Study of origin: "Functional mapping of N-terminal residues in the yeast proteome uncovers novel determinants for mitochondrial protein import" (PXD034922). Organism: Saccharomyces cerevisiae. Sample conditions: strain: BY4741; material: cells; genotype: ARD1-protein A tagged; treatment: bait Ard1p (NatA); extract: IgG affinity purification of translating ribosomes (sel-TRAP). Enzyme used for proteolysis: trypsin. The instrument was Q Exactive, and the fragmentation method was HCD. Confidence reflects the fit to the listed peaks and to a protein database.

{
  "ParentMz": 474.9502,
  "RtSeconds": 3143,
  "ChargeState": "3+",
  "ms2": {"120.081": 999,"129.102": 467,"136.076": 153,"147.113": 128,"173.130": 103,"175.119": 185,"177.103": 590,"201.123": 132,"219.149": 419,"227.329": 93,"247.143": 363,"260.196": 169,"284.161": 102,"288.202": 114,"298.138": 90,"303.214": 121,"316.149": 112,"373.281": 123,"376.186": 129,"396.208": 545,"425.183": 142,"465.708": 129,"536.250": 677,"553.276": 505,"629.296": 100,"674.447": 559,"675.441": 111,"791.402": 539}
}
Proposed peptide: KFYNPVTSLLLK
Posterior probability: 90%
Also possible: -
PTMs: none
Chemical formula: C69H111N15O17
Calculated monoisotopic mass: 1421.8282 Da
Precursor mass error: +0.4 ppm
Explained intensity: 53%
Bonds covered: 5 of 11
Protein: Ribosome biogenesis protein BMS1 (BMS1, Q08965)
Protein positions: 1013-1024
Taxon: Saccharomyces cerevisiae
Precursor neutral mass: 1421.829 Da
Residues the ladder does not order: K1-N4, P5-V6, T7-L9
Annotation: 120.08 -> imm F, 536.25 -> b4-NH3, 674.45 -> y6, 553.28 -> b4, 129.10 -> y1-H2O, 260.20 -> y2, 136.08 -> imm Y, 425.18 -> internal FYN, 201.12 -> internal VT, 147.11 -> y1, 373.28 -> y3, 173.13 -> internal VT-CO